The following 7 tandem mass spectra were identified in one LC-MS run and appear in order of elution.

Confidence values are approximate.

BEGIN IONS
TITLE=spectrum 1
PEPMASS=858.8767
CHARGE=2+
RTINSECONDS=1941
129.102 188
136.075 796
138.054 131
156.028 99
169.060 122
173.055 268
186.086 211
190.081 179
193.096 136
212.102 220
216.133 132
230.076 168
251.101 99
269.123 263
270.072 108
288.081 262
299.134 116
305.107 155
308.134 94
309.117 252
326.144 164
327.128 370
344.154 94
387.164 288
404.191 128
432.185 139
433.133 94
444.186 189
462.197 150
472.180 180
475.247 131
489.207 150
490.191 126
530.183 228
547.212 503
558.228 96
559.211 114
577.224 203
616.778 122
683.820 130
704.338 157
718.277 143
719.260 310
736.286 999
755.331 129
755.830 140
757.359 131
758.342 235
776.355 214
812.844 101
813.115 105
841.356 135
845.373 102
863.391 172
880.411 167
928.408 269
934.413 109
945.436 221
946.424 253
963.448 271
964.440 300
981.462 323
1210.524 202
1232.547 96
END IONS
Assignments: 190.08 [y2], 305.11 [y3], 736.29 [y7], 1210.52 [y12], 186.09 [b2], 344.15 [b4], 880.41 [b9], 981.46 [b10], 173.06 [y2-NH3], 288.08 [y3-NH3], 718.28 [y7-H2O], 719.26 [y7-NH3], 169.06 [b2-NH3], 326.14 [b4-H2O], 327.13 [b4-NH3], 489.21 [b5-H2O], 490.19 [b5-NH3], 577.22 [b6-NH3], 704.34 [b7-H2O], 776.36 [b8-NH3], 863.39 [b9-NH3], 963.45 [b10-H2O], 964.44 [b10-NH3], 1232.55 [b13-NH3], 616.78 [b13-NH3++], 755.33 [b15-H2O++], 812.84 [b16-NH3++], 212.10 [internal-PN], 216.13 [internal-SK], 230.08 [internal-DN], 251.10 [internal-YS], 269.12 [internal-PNG], 432.19 [internal-PNGY], 547.21 [internal-PNGYD], 136.08 [immonium Y], 755.83 [b15-H2O++ 13C]
Likeliest peptide: QGGTYSKASTPNGYDNG, probable
Bonds covered: 7 of 16
Species: Homo sapiens

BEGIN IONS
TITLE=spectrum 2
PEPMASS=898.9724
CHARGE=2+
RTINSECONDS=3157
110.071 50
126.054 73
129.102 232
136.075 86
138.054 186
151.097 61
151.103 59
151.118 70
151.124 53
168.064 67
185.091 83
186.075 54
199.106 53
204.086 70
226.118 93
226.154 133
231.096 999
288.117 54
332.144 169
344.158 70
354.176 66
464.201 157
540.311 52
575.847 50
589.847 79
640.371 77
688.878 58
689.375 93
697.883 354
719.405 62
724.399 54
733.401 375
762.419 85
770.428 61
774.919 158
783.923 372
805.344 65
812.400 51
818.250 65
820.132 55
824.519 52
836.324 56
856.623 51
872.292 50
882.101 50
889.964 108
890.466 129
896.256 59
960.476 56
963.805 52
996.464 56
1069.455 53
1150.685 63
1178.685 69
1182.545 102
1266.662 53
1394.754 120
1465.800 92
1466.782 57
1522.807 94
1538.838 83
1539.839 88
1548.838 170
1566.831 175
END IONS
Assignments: 231.10 [y2], 332.14 [y3], 226.15 [b2], 540.31 [b10++], 1178.69 [b11], 589.85 [b11++], 640.37 [b12++], 1394.75 [b13], 697.88 [b13++], 1465.80 [b14], 733.40 [b14++], 1566.83 [b15], 783.92 [b15++], 688.88 [b13-H2O++], 689.38 [b13-NH3++], 724.40 [b14-H2O++], 1548.84 [b15-H2O], 774.92 [b15-H2O++], 1150.69 [a11], 1538.84 [a15], 889.96 [parent-H2O++], 185.09 [internal-PS], 199.11 [internal-TP], 288.12 [internal-TDA], 890.47 [parent-H2O++ 13C], 1539.84 [a15 13C]
Likeliest peptide: KPSPRLGELTVTDATPD, probable
Bonds covered: 7 of 16
Species: Homo sapiens

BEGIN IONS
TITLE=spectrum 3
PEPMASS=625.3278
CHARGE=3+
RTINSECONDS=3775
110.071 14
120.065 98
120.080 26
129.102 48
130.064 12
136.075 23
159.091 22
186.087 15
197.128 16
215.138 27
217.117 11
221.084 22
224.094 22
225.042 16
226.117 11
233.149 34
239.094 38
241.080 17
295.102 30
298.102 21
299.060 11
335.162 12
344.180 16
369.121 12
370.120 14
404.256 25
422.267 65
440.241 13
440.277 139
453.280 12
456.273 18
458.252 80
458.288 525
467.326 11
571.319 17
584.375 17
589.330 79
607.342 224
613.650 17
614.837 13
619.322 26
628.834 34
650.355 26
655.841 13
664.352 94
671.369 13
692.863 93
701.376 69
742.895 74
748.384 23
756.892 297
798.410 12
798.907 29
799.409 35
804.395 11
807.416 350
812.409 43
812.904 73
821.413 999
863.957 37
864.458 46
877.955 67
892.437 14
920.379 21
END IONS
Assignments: 120.07 [y1], 233.15 [y2], 628.83 [b9++], 664.35 [b10++], 692.86 [b11++], 756.89 [b12++], 821.41 [b13++], 877.96 [b14++], 215.14 [y2-H2O], 344.18 [y3-H2O], 655.84 [b10-NH3++], 748.38 [b12-NH3++], 812.41 [b13-H2O++], 812.90 [b13-NH3++], 619.32 [parent-H2O+++], 186.09 [internal-GQ], 159.09 [immonium W]
Likeliest peptide: QQTRRWWTLAGQEIT, probable
Bonds covered: 6 of 14
Species: Homo sapiens

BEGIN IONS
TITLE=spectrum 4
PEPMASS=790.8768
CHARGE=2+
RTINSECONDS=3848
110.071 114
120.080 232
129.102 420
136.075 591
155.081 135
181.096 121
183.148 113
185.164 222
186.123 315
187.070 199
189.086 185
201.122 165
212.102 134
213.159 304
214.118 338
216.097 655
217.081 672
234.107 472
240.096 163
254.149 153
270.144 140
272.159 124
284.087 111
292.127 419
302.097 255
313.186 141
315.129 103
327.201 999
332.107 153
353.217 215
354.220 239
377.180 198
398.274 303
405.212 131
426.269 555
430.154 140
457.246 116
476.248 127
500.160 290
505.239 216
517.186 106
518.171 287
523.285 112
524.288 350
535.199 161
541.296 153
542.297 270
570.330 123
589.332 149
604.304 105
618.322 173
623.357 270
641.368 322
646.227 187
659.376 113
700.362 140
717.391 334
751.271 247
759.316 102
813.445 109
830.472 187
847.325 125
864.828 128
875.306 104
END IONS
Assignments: 234.11 [y2], 535.20 [y5], 751.27 [y7], 213.16 [b2], 327.20 [b3], 426.27 [b4], 589.33 [b5], 717.39 [b6], 830.47 [b7], 216.10 [y2-H2O], 217.08 [y2-NH3], 517.19 [y5-H2O], 518.17 [y5-NH3], 646.23 [y6-H2O], 847.33 [y8-NH3], 700.36 [b6-NH3], 813.45 [b7-NH3], 185.16 [a2], 398.27 [a4], 186.12 [internal-VN-CO], 187.07 [internal-GE], 201.12 [internal-IS], 214.12 [internal-VN], 284.09 [internal-EDG-H2O], 292.13 [internal-YQ], 302.10 [internal-EDG], 313.19 [internal-VNV], 315.13 [internal-GEQ], 332.11 [internal-SED], 377.18 [internal-NVY], 405.21 [internal-YQI], 430.15 [internal-DGEQ], 476.25 [internal-VNVY], 505.24 [internal-NVYQ], 136.08 [immonium Y]
Likeliest peptide: IVNVYQISEDGEQS, secure
Bonds covered: 8 of 13
Species: Homo sapiens

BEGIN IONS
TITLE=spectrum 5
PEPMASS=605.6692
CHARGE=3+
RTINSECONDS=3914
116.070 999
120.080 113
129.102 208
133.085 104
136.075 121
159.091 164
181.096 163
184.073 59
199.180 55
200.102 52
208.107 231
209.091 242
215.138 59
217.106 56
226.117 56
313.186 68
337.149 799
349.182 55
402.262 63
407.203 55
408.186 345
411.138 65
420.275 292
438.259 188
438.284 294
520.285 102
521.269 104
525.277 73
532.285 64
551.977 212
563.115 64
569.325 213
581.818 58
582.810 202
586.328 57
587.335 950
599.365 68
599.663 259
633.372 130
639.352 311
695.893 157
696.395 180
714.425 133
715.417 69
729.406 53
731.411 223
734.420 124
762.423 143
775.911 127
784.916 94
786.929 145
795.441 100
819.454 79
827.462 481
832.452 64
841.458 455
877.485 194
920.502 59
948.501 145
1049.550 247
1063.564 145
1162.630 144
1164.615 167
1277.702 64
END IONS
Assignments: 116.07 [y1], 586.33 [y6], 714.43 [y7], 877.49 [y8], 1063.56 [y9], 532.29 [y9++], 1164.62 [y10], 582.81 [y10++], 1277.70 [y11], 639.35 [y11++], 695.89 [y12++], 731.41 [y13++], 795.44 [y14++], 226.12 [b2], 786.93 [y14-NH3++], 208.11 [b2-H2O], 209.09 [b2-NH3], 337.15 [b3-NH3], 407.20 [b4-H2O], 408.19 [b4-NH3], 520.29 [b5-H2O], 521.27 [b5-NH3], 633.37 [b6-H2O], 734.42 [b7-H2O], 920.50 [b8-H2O], 784.92 [b14-H2O++], 841.46 [b15-H2O++], 599.66 [parent-H2O+++], 200.10 [internal-QA], 215.14 [internal-IT], 313.19 [internal-QAI], 136.08 [immonium Y], 159.09 [immonium W], 696.40 [y12++ 13C]
Likeliest peptide: QPQAIITWYKRGGSLP, secure
Bonds covered: 10 of 15
Species: Homo sapiens

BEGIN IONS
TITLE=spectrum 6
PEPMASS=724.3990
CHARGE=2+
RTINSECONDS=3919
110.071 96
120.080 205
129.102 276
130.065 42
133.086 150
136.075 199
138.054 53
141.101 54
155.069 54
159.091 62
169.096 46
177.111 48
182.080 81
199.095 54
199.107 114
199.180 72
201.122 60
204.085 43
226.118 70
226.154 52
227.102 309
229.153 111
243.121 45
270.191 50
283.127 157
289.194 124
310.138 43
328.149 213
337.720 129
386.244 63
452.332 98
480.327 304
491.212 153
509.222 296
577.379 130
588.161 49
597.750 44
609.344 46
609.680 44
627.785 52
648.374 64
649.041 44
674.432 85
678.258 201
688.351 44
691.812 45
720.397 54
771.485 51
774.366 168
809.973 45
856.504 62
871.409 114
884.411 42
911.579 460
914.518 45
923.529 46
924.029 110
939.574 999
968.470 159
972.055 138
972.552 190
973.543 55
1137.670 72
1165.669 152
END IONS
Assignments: 182.08 [y1], 283.13 [y2], 509.22 [y4], 774.37 [y7], 871.41 [y8], 968.47 [y9], 270.19 [b2], 480.33 [b4], 577.38 [b5], 674.43 [b6], 337.72 [b6++], 771.49 [b7], 386.24 [b7++], 939.57 [b9], 1165.67 [b11], 491.21 [y4-H2O], 452.33 [a4], 911.58 [a9], 1137.67 [a11], 141.10 [internal-PA-CO], 169.10 [internal-PA], 199.11 [internal-PE-CO], 227.10 [internal-PE], 310.14 [internal-PET-H2O], 328.15 [internal-PET], 136.08 [immonium Y]
Likeliest peptide: RIPLPPPPAPETY, secure
Bonds covered: 8 of 12
Species: Homo sapiens

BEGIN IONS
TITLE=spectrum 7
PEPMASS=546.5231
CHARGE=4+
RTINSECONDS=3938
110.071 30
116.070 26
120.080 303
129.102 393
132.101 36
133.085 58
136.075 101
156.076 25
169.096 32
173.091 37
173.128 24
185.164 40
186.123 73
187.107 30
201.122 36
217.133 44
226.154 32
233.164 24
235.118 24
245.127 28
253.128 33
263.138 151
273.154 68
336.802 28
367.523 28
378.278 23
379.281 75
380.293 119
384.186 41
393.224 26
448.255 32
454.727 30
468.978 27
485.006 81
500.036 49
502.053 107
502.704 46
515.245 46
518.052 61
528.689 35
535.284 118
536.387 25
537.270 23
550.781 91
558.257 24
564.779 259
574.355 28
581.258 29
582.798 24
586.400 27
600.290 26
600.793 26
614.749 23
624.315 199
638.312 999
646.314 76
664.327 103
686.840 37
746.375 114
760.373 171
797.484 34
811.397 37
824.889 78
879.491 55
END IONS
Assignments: 263.14 [y2], 448.26 [y4], 535.28 [y5], 664.33 [y6], 811.40 [y7], 454.73 [y8++], 515.25 [b8++], 564.78 [b9++], 638.31 [b10++], 686.84 [b11++], 760.37 [b12++], 824.89 [b13++], 245.13 [y2-H2O], 646.31 [y6-H2O], 169.10 [internal-SV-H2O], 186.12 [internal-GK], 187.11 [internal-SV], 226.15 [internal-KP], 273.15 [internal-SGK], 120.08 [immonium F]
Likeliest peptide: WGREERQSVFPFESGKPF, probable
Bonds covered: 8 of 17
Species: Homo sapiens

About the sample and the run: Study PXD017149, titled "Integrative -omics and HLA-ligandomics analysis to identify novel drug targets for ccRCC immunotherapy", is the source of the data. The sample analysed here came from Homo sapiens. HLA class I (W6/32) and class II (Tü39, L243) peptide complexes immunoaffinity purified from tissue; peptides analysed by reversed-phase nanoLC-MS/MS on LTQ Orbitrap, five technical replicates per sample; Proteome Discoverer search, unspecific cleavage, 5% FDR. Experimental condition: material: tumor tissue; clinical group: clear cell renal cell carcinoma; extract: HLA class II peptides (Tü39 and L243 immunoprecipitation). The samples were not digested with a protease. Run on LTQ Orbitrap, fragmented with HCD.